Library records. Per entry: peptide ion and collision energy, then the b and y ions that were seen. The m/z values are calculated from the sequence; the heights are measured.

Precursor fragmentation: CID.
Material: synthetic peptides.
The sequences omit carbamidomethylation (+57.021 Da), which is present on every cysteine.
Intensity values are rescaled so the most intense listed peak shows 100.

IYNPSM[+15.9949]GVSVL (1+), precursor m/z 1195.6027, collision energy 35
488.250:12.0 (b4)
575.282:2.0 (b5)
621.328:5.0 (y6)
708.360:2.0 (y7)
722.318:7.0 (b6)
779.339:4.0 (b7)
805.412:43.0 (y8)
878.408:54.0 (b8)
919.455:23.0 (y9)
965.440:16.0 (b9)
1064.508:100.0 (b10)
1082.519:3.0 (y10)

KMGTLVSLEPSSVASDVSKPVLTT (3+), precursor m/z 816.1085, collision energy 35
334.197:1.4 (y3)
480.274:2.9 (y9^2)
530.318:21.7 (y5)
531.296:10.1 (b5)
608.843:1.4 (y12^2)
630.364:5.8 (b6)
658.413:18.8 (y6)
665.358:7.2 (b13^2)
695.875:1.4 (y14^2)
700.876:5.8 (b14^2)
717.396:1.4 (b7)
744.392:11.6 (b15^2)
745.445:18.8 (y7)
801.906:10.1 (b16^2)
830.480:5.8 (b8)
844.514:5.8 (y8)
851.440:27.5 (b17^2)
894.956:33.3 (b18^2)
908.981:2.9 (y18^2)
959.523:100.0 (b9)
1007.530:1.4 (b20^2)
1046.573:5.8 (y10)
1057.064:43.5 (b21^2)
1065.581:1.4 (y21^2)
1117.610:4.3 (y11)
1164.130:10.1 (b23^2)

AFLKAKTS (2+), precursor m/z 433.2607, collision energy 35
207.098:16.7 (y2)
219.113:54.2 (b2)
324.208:45.8 (y6^2)
332.197:12.5 (b3)
335.193:4.2 (y3)
380.739:75.0 (b7^2)
397.742:33.3 (y7^2)
406.230:45.8 (y4)
460.292:8.3 (b4)
531.329:16.7 (b5)
534.325:50.0 (y5)
647.409:100.0 (y6)
659.424:54.2 (b6)

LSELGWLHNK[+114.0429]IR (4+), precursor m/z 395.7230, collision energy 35
175.119:7.0 (y1)
201.123:17.0 (b2)
215.466:2.0 (y4^3)
265.674:1.0 (y3^2)
288.203:9.0 (y2)
298.847:4.0 (y6^3)
322.696:3.0 (y4^2)
330.166:30.0 (b3)
360.874:23.0 (y7^3)
379.881:21.0 (y8^3)
391.225:1.0 (y5^2)
417.575:23.0 (y9^3)
431.563:2.0 (b10^3)
443.250:9.0 (b4)
447.767:100.0 (y6^2)
460.590:4.0 (y10^3)
468.751:7.0 (b8^2)
469.258:6.0 (b11^3)
489.600:68.0 (y11^3)
500.271:7.0 (b5)
530.341:3.0 (y3)
540.807:25.0 (y7^2)
569.317:63.0 (y8^2)
625.859:56.0 (y9^2)
644.384:5.0 (y4)
646.841:1.0 (b10^2)
686.351:1.0 (b6)

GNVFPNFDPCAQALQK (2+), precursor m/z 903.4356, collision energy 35
271.140:3.0 (b3)
275.171:1.0 (y2)
388.255:4.0 (y3)
418.208:7.0 (b4)
459.293:5.0 (y4)
515.261:4.0 (b5)
587.351:4.0 (y5)
589.287:2.0 (y10^2)
629.304:3.0 (b6)
646.309:4.0 (y11^2)
658.388:4.0 (y6)
694.835:100.0 (y12^2)
768.369:55.0 (y13^2)
776.373:14.0 (b7)
817.903:11.0 (y14^2)
818.419:5.0 (y7)
874.925:9.0 (y15^2)
891.400:23.0 (b8)
915.472:51.0 (y8)
1030.499:35.0 (y9)
1148.483:8.0 (b10)
1177.567:13.0 (y10)
1219.520:2.0 (b11)
1291.610:5.0 (y11)
1347.579:5.0 (b12)
1388.663:87.0 (y12)
1418.616:5.0 (b13)
1531.700:4.0 (b14)
1535.731:5.0 (y13)
1659.758:6.0 (b15)

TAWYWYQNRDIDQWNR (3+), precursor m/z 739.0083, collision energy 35
359.171:8.0 (b3)
475.241:2.0 (y3)
522.235:5.0 (b4)
551.773:2.0 (y8^2)
603.300:6.0 (y4)
608.794:7.0 (y9^2)
635.294:3.0 (b9^2)
672.824:8.0 (y10^2)
692.807:6.0 (b10^2)
708.314:5.0 (b5)
718.327:12.0 (y5)
749.349:2.0 (b11^2)
754.355:29.0 (y11^2)
806.863:3.0 (b12^2)
831.411:3.0 (y6)
847.395:43.0 (y12^2)
870.892:1.0 (b13^2)
871.377:3.0 (b6)
928.927:88.0 (y13^2)
946.438:4.0 (y7)
963.932:1.0 (b14^2)
999.436:1.0 (b7)
1020.953:5.0 (b15^2)
1021.966:100.0 (y14^2)
1057.485:2.0 (y15^2)

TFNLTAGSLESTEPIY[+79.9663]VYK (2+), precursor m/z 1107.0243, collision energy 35
363.166:3.0 (b3)
409.245:10.0 (y3)
476.250:2.0 (b4)
577.298:5.0 (b5)
590.270:1.0 (y9^2)
648.335:7.0 (b6)
652.274:16.0 (y4)
654.792:2.0 (y10^2)
705.357:5.0 (b7)
754.850:2.0 (y12^2)
765.358:2.0 (y5)
783.360:3.0 (y13^2)
792.389:11.0 (b8)
818.879:2.0 (y14^2)
862.411:100.0 (y6)
869.403:10.0 (y15^2)
905.473:12.0 (b9)
982.966:8.0 (y17^2)
991.454:27.0 (y7)
1034.515:42.0 (b10)
1056.500:1.0 (y18^2)
1092.501:27.0 (y8)
1121.547:5.0 (b11)
1179.533:66.0 (y9)
1222.595:11.0 (b12)
1308.576:33.0 (y10)
1351.638:26.0 (b13)
1421.660:19.0 (y11)
1508.692:17.0 (y12)
1561.774:5.0 (b15)
1565.714:42.0 (y13)
1636.751:25.0 (y14)
1737.798:13.0 (y15)
1804.804:6.0 (b16)
1850.882:2.0 (y16)
1903.873:7.0 (b17)

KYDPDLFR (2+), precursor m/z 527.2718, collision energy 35
175.119:2.0 (y1)
275.653:4.0 (y4^2)
292.166:5.0 (b2)
322.187:1.0 (y2)
324.179:1.0 (y5^2)
407.193:39.0 (b3)
435.271:23.0 (y3)
550.298:1.0 (y4)
619.272:13.0 (b5)
647.351:100.0 (y5)
732.356:1.0 (b6)
762.378:36.0 (y6)
879.425:2.0 (b7)
925.441:51.0 (y7)

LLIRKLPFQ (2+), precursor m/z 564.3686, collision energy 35
227.175:9.0 (b2)
248.684:1.0 (b4^2)
294.145:12.0 (y2)
340.259:1.0 (b3)
369.273:1.0 (b6^2)
391.198:54.0 (y3)
394.742:2.0 (y6^2)
417.800:6.0 (b7^2)
451.285:10.0 (y7^2)
491.334:40.0 (b8^2)
496.361:8.0 (b4)
504.282:10.0 (y4)
507.827:11.0 (y8^2)
624.456:16.0 (b5)
632.377:4.0 (y5)
737.540:100.0 (b6)
788.478:5.0 (y6)
834.592:5.0 (b7)
901.562:37.0 (y7)
981.661:30.0 (b8)
1014.646:1.0 (y8)

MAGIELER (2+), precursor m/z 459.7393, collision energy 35
175.119:18.0 (y1)
203.085:25.0 (b2)
260.106:10.0 (b3)
304.162:4.0 (y2)
358.701:2.0 (y6^2)
373.190:19.0 (b4)
394.219:4.0 (y7^2)
417.246:12.0 (y3)
502.233:5.0 (b5)
546.288:65.0 (y4)
615.317:3.0 (b6)
659.372:7.0 (y5)
716.394:100.0 (y6)
744.360:2.0 (b7)
787.431:27.0 (y7)

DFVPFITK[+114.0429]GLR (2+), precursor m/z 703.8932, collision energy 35
263.103:11.0 (b2)
288.203:2.0 (y2)
345.224:6.0 (y3)
362.171:9.0 (b3)
401.251:2.0 (y6^2)
459.224:4.0 (b4)
523.311:100.0 (y8^2)
560.295:3.0 (b9^2)
572.846:16.0 (y9^2)
587.362:3.0 (y4)
606.292:3.0 (b5)
616.837:4.0 (b10^2)
646.380:20.0 (y10^2)
688.410:13.0 (y5)
719.376:3.0 (b6)
801.494:7.0 (y6)
820.424:2.0 (b7)
948.562:3.0 (y7)
1045.615:51.0 (y8)
1062.562:1.0 (b8)
1119.583:2.0 (b9)
1144.684:1.0 (y9)
1232.667:4.0 (b10)

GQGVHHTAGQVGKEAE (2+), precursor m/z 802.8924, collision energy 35
342.177:2.0 (b4)
348.140:1.0 (y3)
476.235:5.0 (y4)
479.236:16.0 (b5)
487.234:5.0 (b10^2)
533.257:27.0 (y5)
536.768:11.0 (b11^2)
563.778:2.0 (y11^2)
565.279:9.0 (b12^2)
616.295:15.0 (b6)
629.326:25.0 (b13^2)
632.325:25.0 (y6)
681.842:3.0 (y13^2)
693.847:60.0 (b14^2)
710.352:23.0 (y14^2)
717.343:10.0 (b7)
729.366:100.0 (b15^2)
760.384:3.0 (y7)
788.380:10.0 (b8)
817.405:7.0 (y8)
845.401:5.0 (b9)
888.442:13.0 (y9)
973.460:23.0 (b10)
989.490:22.0 (y10)
1072.528:44.0 (b11)
1126.549:24.0 (y11)
1129.550:11.0 (b12)
1257.645:5.0 (b13)
1263.608:8.0 (y12)
1419.698:1.0 (y14)